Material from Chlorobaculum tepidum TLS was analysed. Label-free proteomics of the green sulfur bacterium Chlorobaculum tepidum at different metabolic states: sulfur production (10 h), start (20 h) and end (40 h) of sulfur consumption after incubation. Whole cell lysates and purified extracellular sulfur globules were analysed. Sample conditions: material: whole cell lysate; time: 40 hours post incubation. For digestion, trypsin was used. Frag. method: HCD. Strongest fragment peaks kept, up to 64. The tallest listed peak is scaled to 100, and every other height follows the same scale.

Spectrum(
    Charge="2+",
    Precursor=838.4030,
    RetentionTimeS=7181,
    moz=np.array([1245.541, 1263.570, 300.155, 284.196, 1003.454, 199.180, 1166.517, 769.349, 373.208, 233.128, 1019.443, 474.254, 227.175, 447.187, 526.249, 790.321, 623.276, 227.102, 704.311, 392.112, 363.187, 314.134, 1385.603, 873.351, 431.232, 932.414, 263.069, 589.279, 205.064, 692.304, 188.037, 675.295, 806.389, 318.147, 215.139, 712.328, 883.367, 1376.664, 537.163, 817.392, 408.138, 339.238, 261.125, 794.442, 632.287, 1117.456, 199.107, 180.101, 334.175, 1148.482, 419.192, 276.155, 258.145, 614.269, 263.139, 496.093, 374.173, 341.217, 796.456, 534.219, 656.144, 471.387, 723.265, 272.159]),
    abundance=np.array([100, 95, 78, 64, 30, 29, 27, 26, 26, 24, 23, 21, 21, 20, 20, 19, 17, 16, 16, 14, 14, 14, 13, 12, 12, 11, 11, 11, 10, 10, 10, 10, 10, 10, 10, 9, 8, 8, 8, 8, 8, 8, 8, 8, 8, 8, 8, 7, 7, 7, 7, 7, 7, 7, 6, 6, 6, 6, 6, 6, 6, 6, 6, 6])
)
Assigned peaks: y2 276.155; y3 373.208; y4 474.254; y5 589.279; y6 704.311; y7 817.392; y9 1003.454; y10 1166.517; y11 1263.570; y11^2 632.287; y12 1376.664; b3 300.155; y2-18 258.145; a3 272.159; int(TP) 199.107; int(PE) 227.102; int(PY-28) 233.128; int(PY) 261.125; int(DTP) 314.134; int(PYGE) 447.187; int(PYGELD) 675.295
Hits:
1. GIEIPYGELDDTPEK (99%)
Molecular formula: C74H114N16O28; Monoisotopic mass: 1674.7988 Da; Precursor mass error: -4.4 ppm; Share of listed intensity explained: 42%; Bonds covered: 10 of 14; Source protein: Hydrolase, haloacid dehalogenase-like family (CT1315, Q8KCU5); Residues: 76-90; Taxon: Chlorobaculum tepidum
Apparently also in the isolation window: LLGM[Oxidation]PESYGWYSEK (2+, m/z 838.38): b2 227.175; b3 284.196; y3 363.187; b4 431.232; y4 526.249; y5 712.328; y6 769.349; y7 932.414; y8 1019.443; y9 1148.482; y10 1245.541